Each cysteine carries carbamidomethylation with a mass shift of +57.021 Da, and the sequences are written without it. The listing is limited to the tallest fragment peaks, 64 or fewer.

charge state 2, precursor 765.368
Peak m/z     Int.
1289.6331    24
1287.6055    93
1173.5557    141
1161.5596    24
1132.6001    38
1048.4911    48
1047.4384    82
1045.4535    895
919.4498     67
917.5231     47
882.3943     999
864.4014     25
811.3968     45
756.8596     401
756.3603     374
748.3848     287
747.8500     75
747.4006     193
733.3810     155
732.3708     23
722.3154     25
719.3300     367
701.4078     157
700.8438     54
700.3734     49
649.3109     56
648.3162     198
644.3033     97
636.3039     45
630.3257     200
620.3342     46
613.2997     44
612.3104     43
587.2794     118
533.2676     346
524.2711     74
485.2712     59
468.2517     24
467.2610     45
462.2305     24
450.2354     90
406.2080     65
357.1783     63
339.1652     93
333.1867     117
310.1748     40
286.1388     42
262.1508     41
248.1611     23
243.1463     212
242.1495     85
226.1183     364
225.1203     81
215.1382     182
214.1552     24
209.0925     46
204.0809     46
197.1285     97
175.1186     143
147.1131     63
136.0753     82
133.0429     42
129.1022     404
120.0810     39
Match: ELNKYYADAEASR (confidence 99%)
Molecular formula: C66H100N18O24; Calculated monoisotopic mass: 1528.7158 Da; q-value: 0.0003; Protein match: U5 small nuclear ribonucleoprotein 200 kDa helicase (SNRNP200, A0A2B4SUX9); Position in protein: 268-280; Protein's organism: Stylophora pistillata; Measured neutral mass: 1528.721 Da
Peak identities:
y_1	175.12
y_2	262.15
y_3	333.19
y_4	462.23
y_5	533.27
y_7	719.33
y_8	882.39
y_9	1045.45
y_10	1173.56
y_10²⁺	587.28
y_11	1287.61
y_11²⁺	644.30
y_12²⁺	700.84
b_3	357.18
b_4	485.27
b_6	811.40
b_2-H2O	225.12
b_3-H2O	339.17
b_4-H2O	467.26
b_5-H2O	630.33
a_2	215.14
p-H2O²⁺	756.36
p-NH3²⁺	756.86
NK internal	243.15
NKY internal	406.21
immonium Y	136.08

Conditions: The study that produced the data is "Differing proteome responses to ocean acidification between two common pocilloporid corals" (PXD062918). Sample organism: Stylophora pistillata. Conditions of this sample: material: whole body tissue; treatment: seawater pCO2 ~940 ppm; time: 62 days; medium: seawater at 28 C; method: Q Exactive HF, label-free. Cleavage enzyme: trypsin. Peptide fragmentation: HCD.